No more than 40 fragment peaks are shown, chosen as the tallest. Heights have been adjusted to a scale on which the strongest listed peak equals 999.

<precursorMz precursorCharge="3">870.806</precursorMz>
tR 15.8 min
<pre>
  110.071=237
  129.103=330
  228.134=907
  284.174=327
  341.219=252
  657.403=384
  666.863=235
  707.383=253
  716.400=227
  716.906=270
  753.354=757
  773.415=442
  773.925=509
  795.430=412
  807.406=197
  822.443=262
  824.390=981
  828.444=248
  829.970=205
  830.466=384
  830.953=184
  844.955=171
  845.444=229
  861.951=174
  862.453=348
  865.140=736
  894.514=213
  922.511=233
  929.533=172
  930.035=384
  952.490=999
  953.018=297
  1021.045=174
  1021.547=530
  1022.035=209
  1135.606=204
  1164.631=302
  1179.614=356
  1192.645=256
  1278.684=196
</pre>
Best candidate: VQLTQHSKPDVVVNIKAPNEEHK
Confidence: near certain, 99%
Next best: -
Elemental formula: C114H188N34O36; Calculated monoisotopic mass: 2609.3925 Da; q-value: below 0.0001; Species: Methanococcus maripaludis; Observed mass: 2609.396 Da; Order not shown by the fragments: V1-Q2, T4-Q5, S7-K8, P9-V12, N14-I15, P18-E21, H22-K23
Peak assignments: 284.174 y2, 753.354 y6, 824.390 y7, 952.490 y8, 1179.614 y10, 1278.684 y11, 844.955 y15^2, 1021.045 y18^2, 1135.606 y20^2, 228.134 b2, 341.219 b3, 707.383 b6, 922.511 b8, 666.863 b12^2, 716.400 b13^2, 829.970 b15^2, 929.533 b17^2, 129.103 y1-H2O, 894.514 a8, 865.140 precursor-NH3^3, 110.071 Imm-H, 716.906 b13^2 isotope, 830.466 b15^2 isotope

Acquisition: Species in the dataset: Nitratidesulfovibrio vulgaris str. Hildenborough and Methanococcus maripaludis S2. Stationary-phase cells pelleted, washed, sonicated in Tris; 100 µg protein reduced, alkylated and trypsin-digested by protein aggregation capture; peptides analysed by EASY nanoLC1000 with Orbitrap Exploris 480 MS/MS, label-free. Conditions of this sample: treatment: monoculture; material: whole cells; medium: CCMA medium, anaerobic, 37 °C; time: stationary phase. The proteins underwent trypsin digestion. The fragmentation method was HCD, and the measurements were made on Orbitrap Exploris 480.